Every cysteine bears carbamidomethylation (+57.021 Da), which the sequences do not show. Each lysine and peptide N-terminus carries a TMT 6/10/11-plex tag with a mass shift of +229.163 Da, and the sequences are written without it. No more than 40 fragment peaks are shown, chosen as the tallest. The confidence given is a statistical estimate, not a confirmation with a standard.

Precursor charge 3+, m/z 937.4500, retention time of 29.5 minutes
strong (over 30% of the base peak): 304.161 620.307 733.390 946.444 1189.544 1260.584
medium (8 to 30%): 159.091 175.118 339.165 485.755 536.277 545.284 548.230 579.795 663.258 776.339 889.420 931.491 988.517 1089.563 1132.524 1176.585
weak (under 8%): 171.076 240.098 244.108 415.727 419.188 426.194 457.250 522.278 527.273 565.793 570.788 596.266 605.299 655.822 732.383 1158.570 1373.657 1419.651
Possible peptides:
1) TSSDLPTGTSCTIAGWGLIDEDER [99%]
Matched intensity: 79%; Bonds covered: 18 of 23; Protein match: Cathepsin G (CTSG, A0A8V1A7C1); Location: 136-159; Precursor neutral mass: 2809.328 Da; Stretches of unproven order: T1-D4, P6-T7, C11-T12
Peak annotations:
ion	m/z
b5	733.39
b4	620.31
y2	304.16
y8	946.44
y10	1189.54
y11	1260.58
y4	548.23
y1	175.12
y9	1132.52
b7	931.49
y5	663.26
y6	776.34
b8	988.52
b9	1089.56
imm. W	159.09
y7	889.42
b10	1176.59
y3	419.19
b12-H2O	1419.65
y12	1373.66
internal-GW	244.11

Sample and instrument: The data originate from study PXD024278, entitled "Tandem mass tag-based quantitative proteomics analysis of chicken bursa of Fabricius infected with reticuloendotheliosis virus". The sample was taken from Gallus gallus. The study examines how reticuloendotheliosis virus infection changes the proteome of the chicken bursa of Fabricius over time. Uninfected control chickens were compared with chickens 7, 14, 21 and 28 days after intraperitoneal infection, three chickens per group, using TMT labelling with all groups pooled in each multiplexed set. Recorded for this sample: strain: specific-pathogen-free chicken; material: bursa of Fabricius; fraction: 5. Digested with trypsin. Instrument: Q Exactive Plus; fragmentation: HCD.